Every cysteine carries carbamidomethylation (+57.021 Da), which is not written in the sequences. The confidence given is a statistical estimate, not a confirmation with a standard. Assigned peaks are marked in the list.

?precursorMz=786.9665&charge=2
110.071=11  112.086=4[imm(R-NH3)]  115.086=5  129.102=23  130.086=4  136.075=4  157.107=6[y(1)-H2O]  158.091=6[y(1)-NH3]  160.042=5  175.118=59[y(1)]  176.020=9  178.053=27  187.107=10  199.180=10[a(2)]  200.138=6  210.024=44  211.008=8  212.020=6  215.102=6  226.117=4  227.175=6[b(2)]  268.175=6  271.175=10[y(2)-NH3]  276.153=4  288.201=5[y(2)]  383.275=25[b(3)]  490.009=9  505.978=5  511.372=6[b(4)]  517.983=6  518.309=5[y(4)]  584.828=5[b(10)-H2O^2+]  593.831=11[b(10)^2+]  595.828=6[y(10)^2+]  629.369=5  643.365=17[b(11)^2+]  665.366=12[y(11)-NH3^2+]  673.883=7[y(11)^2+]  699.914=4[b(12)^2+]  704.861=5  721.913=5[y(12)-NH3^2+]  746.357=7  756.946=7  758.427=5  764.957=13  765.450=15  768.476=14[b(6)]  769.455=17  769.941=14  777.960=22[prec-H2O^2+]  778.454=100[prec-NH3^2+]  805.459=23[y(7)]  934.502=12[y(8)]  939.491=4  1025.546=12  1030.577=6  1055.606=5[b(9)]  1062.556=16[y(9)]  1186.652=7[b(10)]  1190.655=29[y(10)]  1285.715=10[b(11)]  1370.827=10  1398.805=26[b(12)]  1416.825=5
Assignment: LLRKQESTVMVLR [secure]
Modified residues: none | Chemical formula: C68H125N21O19S | Calculated monoisotopic mass: 1571.9181 Da | Error: +0.2 ppm | Matched intensity: 59% | Cleavages seen: 9 of 12 | Order not shown by the fragments: S7-V9

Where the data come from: Organisms in this study: Homo sapiens and Mus musculus. The protease used was trypsin. Acquisition was done on Q Exactive.